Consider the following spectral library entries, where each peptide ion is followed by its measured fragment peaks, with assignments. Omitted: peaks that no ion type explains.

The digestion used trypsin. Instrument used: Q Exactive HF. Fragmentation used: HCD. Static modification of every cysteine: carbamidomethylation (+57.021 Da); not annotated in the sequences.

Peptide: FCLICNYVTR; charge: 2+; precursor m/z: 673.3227
173.128:2 [int. VT-CO]  175.119:13 [y1]
183.112:3 [int. VT-H2O]  199.180:6 [int. LI-CO]
201.123:4 [int. VT]  227.175:7 [int. LI]
246.127:12 [int. CL-CO]  274.122:10 [int. CL]
275.081:1 [int. CN]  276.166:9 [y2]
280.111:14 [a2]  308.106:77 [b2]
375.235:9 [y3]  387.206:5 [int. CLI]
406.690:2 [y6++]  421.190:32 [b3]
438.144:2 [int. CNY]  506.279:3 [a4]
534.275:2 [b4]  538.297:8 [y4]
599.788:4 [y9++]  652.341:20 [y5]
664.318:2 [parent-H2O++]  795.345:3 [y6-NH3]
812.372:92 [y6]  908.429:1 [y7-NH3]
925.455:80 [y7]  953.394:1 [b7-H2O]
1021.513:2 [y8-NH3]  1038.539:100 [y8]
1198.565:6 [y9]
Reliability: 99%

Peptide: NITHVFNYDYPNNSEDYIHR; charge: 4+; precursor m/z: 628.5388
175.119:22 [y1]  184.108:5 [int. PN-CO]
200.139:46 [a2]  212.103:19 [int. PN]
228.134:13 [b2]  239.114:11 [int. TH]
251.103:9 [int. YD-CO]  278.114:4 [int. NY]
279.097:11 [int. YD]  312.177:23 [y2]
326.146:7 [int. PNN]  338.182:10 [int. THV]
415.527:19 [y10+++]  425.262:13 [y3]
466.241:10 [b4]  517.238:5 [y8++]
565.310:19 [b5]  565.748:4 [y9-NH3++]
574.261:13 [y9++]  588.325:20 [y4]
613.783:9 [y10-H2O++]  614.275:22 [y10-NH3++]
622.787:100 [y10++]  657.247:7 [int. PNNSED]
695.807:6 [y11-NH3++]  703.352:18 [y5]
704.311:20 [y11++]  712.378:16 [b6]
761.832:6 [y12++]  809.393:5 [b7-NH3]
826.421:25 [b7]  832.395:16 [y6]
919.429:21 [y7]  989.479:4 [b8]
1033.467:22 [y8]  1087.488:8 [b9-NH3]
1104.511:30 [b9]  1130.477:4 [y9-NH3]
1147.512:15 [y9]  1244.567:11 [y10]
1267.566:5 [b10]
Reliability: 99%

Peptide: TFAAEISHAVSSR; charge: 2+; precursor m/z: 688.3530
175.119:7 [y1]  201.087:4 [int. AE]
221.128:84 [a2]  249.123:61 [b2]
262.151:4 [y2]  272.124:12 [int. AAE]
302.150:4 [b3-H2O]  320.161:53 [b3]
328.678:4 [y6++]  349.183:19 [y3]
372.194:4 [y7++]  373.188:4 [b4-H2O]
391.198:19 [b4]  419.192:5 [int. FAAE]
428.735:9 [y8++]  448.251:14 [y4]
492.246:4 [a5]  493.258:14 [y9++]
502.228:13 [b5-H2O]  519.289:27 [y5]
520.240:18 [b5]  528.775:23 [y10++]
564.295:55 [y11++]  615.320:4 [b6-H2O]
633.323:5 [b6]  637.826:11 [y12++]
656.346:40 [y6]  679.341:9 [parent-H2O++]
725.366:6 [y7-H2O]  743.380:100 [y7]
856.464:62 [y8]  928.451:8 [b9]
967.492:4 [y9-H2O]  985.506:54 [y9]
1027.517:6 [b10]  1056.543:51 [y10]
1109.565:3 [y11-H2O]  1127.580:61 [y11]
Reliability: 99%